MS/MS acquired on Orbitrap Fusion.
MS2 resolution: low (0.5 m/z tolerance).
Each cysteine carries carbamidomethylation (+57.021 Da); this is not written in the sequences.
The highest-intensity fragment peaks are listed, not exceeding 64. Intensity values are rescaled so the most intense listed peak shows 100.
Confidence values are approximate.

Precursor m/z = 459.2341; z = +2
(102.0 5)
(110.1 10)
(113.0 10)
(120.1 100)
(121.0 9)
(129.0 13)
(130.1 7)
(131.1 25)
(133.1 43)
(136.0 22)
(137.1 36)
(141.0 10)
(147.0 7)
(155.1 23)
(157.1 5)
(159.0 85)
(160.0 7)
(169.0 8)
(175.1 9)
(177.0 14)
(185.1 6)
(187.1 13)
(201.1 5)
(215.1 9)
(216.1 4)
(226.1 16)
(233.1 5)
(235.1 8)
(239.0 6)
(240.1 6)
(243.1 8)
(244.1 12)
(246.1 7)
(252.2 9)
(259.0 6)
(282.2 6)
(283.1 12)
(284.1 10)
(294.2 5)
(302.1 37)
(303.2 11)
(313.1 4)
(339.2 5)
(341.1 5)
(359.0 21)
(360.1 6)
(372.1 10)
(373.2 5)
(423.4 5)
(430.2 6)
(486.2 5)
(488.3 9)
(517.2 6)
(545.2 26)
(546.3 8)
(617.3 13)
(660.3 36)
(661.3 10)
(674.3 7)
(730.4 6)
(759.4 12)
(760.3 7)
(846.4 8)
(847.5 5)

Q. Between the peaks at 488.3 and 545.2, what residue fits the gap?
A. The gap is 56.9, which matches glycine (G), residue mass 57.0.

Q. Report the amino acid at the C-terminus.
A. Lysine, K.

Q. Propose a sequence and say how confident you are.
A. ASVDGWFK[Label:13C(6)15N(2)], probability 99%

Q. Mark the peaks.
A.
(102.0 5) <n/a>
(110.1 10) <n/a>
(113.0 10) <n/a>
(120.1 100) <imm. F>
(121.0 9) <n/a>
(129.0 13) <n/a>
(130.1 7) <n/a>
(131.1 25) <a2>
(133.1 43) <n/a>
(136.0 22) <n/a>
(137.1 36) <y1-H2O>
(141.0 10) <b2-H2O>
(147.0 7) <n/a>
(155.1 23) <y1>
(157.1 5) <n/a>
(159.0 85) <n/a>
(160.0 7) <n/a>
(169.0 8) <n/a>
(175.1 9) <n/a>
(177.0 14) <n/a>
(185.1 6) <n/a>
(187.1 13) <n/a>
(201.1 5) <n/a>
(215.1 9) <n/a>
(216.1 4) <n/a>
(226.1 16) <n/a>
(233.1 5) <n/a>
(235.1 8) <n/a>
(239.0 6) <n/a>
(240.1 6) <n/a>
(243.1 8) <n/a>
(244.1 12) <n/a>
(246.1 7) <n/a>
(252.2 9) <n/a>
(259.0 6) <n/a>
(282.2 6) <n/a>
(283.1 12) <n/a>
(284.1 10) <n/a>
(294.2 5) <n/a>
(302.1 37) <y2>
(303.2 11) <n/a>
(313.1 4) <n/a>
(339.2 5) <n/a>
(341.1 5) <n/a>
(359.0 21) <n/a>
(360.1 6) <n/a>
(372.1 10) <n/a>
(373.2 5) <b4>
(423.4 5) <n/a>
(430.2 6) <b5>
(486.2 5) <n/a>
(488.3 9) <y3>
(517.2 6) <n/a>
(545.2 26) <y4>
(546.3 8) <y4 M+1>
(617.3 13) <n/a>
(660.3 36) <y5>
(661.3 10) <y5 M+1>
(674.3 7) <n/a>
(730.4 6) <n/a>
(759.4 12) <y6>
(760.3 7) <y6 M+1>
(846.4 8) <y7>
(847.5 5) <y7 M+1>

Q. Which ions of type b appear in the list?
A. b4 and b5.

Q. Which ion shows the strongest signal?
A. The peak at m/z 120.1 belongs to imm. F, i.e. the immonium ion of phenylalanine.